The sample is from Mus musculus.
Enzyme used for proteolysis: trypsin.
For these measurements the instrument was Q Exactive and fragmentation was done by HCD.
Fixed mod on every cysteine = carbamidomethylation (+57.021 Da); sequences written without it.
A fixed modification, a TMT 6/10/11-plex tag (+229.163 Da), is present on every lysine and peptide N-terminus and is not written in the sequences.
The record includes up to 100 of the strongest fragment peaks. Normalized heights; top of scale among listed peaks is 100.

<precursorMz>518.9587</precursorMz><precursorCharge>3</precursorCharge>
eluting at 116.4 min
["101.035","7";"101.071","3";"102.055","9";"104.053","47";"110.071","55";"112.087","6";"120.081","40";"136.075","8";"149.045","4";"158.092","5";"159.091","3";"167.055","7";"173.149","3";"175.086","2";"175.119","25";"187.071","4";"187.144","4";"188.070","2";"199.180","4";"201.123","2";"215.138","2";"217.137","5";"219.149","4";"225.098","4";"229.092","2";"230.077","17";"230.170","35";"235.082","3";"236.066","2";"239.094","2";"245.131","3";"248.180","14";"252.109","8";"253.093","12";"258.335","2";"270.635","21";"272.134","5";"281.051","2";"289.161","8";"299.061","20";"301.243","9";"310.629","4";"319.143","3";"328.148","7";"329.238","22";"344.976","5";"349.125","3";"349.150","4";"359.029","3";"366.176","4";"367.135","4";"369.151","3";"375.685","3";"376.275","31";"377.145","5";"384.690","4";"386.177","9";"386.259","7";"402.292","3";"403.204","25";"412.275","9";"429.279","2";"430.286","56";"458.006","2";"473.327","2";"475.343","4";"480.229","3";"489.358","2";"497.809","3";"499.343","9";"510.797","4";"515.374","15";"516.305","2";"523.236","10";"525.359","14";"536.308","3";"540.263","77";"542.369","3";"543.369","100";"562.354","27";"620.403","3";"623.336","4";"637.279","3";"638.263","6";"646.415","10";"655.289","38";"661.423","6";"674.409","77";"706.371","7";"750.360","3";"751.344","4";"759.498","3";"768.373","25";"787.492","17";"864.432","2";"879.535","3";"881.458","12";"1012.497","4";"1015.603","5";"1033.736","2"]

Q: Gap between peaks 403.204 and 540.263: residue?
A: Observed 137.059, residue mass 137.059, matched to histidine (H).

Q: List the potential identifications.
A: VTLMLLDHNNR (prob. 99%)

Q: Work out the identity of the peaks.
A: 175.119 (y(1)) | 289.161 (y(2)) | 403.204 (y(3)) | 540.263 (y(4)) | 270.635 (y(4)++) | 655.289 (y(5)) | 328.148 (y(5)++) | 768.373 (y(6)) | 384.690 (y(6)++) | 881.458 (y(7)) | 1012.497 (y(8)) | 329.238 (b(1)) | 430.286 (b(2)) | 543.369 (b(3)) | 674.409 (b(4)) | 787.492 (b(5)) | 1015.603 (b(7)) | 158.092 (y(1)-NH3) | 272.134 (y(2)-NH3) | 386.177 (y(3)-NH3) | 523.236 (y(4)-NH3) | 637.279 (y(5)-H2O) | 638.263 (y(5)-NH3) | 319.143 (y(5)-H2O++) | 750.360 (y(6)-H2O) | 751.344 (y(6)-NH3) | 375.685 (y(6)-H2O++) | 864.432 (y(7)-NH3) | 412.275 (b(2)-H2O) | 525.359 (b(3)-H2O) | 301.243 (a(1)) | 402.292 (a(2)) | 515.374 (a(3)) | 646.415 (a(4)) | 759.498 (a(5)) | 187.144 (TL-CO internal) | 215.138 (TL internal) | 217.137 (LM-CO internal) | 225.098 (DH-CO internal) | 229.092 (NN internal) | 245.131 (LM internal) | 252.109 (HN internal) | 253.093 (DH internal) | 366.176 (LDH internal) | 367.135 (DHN internal) | 104.053 (M immonium) | 110.071 (H immonium) | 112.087 (R-NH3 immonium) | 230.170 (tag ion)

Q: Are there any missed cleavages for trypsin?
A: None.

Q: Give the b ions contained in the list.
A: b1, b2, b3, b4, b5 and b7.

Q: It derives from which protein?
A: TNF receptor-associated factor 2 (Traf2, P39429), residues 430 to 440.